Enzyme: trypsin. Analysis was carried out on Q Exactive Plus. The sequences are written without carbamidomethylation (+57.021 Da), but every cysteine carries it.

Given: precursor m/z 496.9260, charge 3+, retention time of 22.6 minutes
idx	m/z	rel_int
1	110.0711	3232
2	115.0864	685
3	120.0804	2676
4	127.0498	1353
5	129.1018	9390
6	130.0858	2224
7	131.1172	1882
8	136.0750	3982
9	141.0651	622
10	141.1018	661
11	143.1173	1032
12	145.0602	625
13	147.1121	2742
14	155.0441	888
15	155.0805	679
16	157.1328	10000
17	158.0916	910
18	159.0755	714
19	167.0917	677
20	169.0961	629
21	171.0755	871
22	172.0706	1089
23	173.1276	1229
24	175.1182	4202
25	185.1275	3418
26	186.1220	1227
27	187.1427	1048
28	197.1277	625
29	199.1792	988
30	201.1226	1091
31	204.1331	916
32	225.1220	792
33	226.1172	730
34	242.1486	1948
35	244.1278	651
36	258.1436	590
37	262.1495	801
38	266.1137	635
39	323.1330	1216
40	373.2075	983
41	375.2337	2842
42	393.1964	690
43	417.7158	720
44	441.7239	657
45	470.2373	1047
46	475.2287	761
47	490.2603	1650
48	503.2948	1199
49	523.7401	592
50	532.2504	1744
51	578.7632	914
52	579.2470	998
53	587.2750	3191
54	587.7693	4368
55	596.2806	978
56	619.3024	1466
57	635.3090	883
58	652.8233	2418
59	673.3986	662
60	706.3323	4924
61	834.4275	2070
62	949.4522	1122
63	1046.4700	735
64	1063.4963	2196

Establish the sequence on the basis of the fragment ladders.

The precursor at m/z 496.9260 with charge 3+ has a neutral mass of 1487.756 Da.

y series, read from the C-terminus, starting from water plus a proton (19.018):
y1 175.1182: +156.1004 = R
y2 262.1495: +87.0313 = S
y3 375.2337: +113.0842 = L/I
y4 490.2603: +115.0266 = D
y5 619.3024: +129.0421 = E
y6 706.3323: +87.0299 = S
y7 834.4275: +128.0952 = K
y8 949.4522: +115.0247 = D
y9 1063.4963: +114.0441 = N
How far from the last y ion to MH+? 425.27 = a gap of unknown composition

That gives [gap 425.27]NDKSEDLSR; these steps do not settle the rest. Any L could be I.

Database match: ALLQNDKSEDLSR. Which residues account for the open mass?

Gap 425.27 -> ALLQ (425.264)
Total: 1487.758 Da calculated, 1487.756 Da from the precursor.

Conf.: 99%
Ion assignments: {"175.1182": "y1", "262.1495": "y2", "375.2337": "y3", "490.2603": "y4", "619.3024": "y5", "706.3323": "y6", "834.4275": "y7", "417.7158": "y7++", "949.4522": "y8", "475.2287": "y8++", "1063.4963": "y9", "532.2504": "y9++", "596.2806": "y10++", "652.8233": "y11++", "185.1275": "b2", "158.0916": "y1-NH3", "1046.4700": "y9-NH3", "523.7401": "y9-NH3++", "587.2750": "y10-H2O++", "587.7693": "y10-NH3++", "157.1328": "a2", "173.1276": "internal LS-CO", "201.1226": "internal LS", "242.1486": "internal LQ", "244.1278": "internal DK"}